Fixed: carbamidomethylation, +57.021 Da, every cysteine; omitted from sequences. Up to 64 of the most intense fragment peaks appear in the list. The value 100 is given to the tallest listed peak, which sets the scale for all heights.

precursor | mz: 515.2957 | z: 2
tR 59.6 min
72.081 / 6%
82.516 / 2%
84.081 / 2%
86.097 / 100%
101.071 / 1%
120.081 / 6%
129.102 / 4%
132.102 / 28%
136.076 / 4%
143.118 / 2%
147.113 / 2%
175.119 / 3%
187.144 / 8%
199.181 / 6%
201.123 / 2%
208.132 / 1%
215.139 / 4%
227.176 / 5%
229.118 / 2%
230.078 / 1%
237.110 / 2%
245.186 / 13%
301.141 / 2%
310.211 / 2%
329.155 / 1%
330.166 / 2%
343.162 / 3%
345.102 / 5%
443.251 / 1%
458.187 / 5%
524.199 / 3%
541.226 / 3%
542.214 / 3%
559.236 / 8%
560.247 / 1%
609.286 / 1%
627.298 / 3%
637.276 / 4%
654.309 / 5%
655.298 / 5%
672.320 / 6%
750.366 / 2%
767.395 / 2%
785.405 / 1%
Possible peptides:
1. TLDNDILLI: 99%
PTMs: none | Theoretical neutral mass: 1028.5754 Da | Share of listed intensity explained: 78% | Bond coverage: 6 of 8 | Peptide ends: one end was not made by the enzyme
Marked peaks: 86.097 immonium L/I, 132.102 y1, 187.144 a2, 201.123 LD-28 internal, 215.139 b2, 227.176 y2-18, 229.118 LD internal, 230.078 DN internal, 245.186 y2, 330.166 b3, 343.162 LDN internal, 345.102 DND internal, 458.187 LDND internal, 541.226 b5-18, 542.214 b5-17, 559.236 b5, 654.309 b6-18, 655.298 b6-17, 672.320 b6, 767.395 b7-18, 785.405 b7

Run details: Digest: trypsin.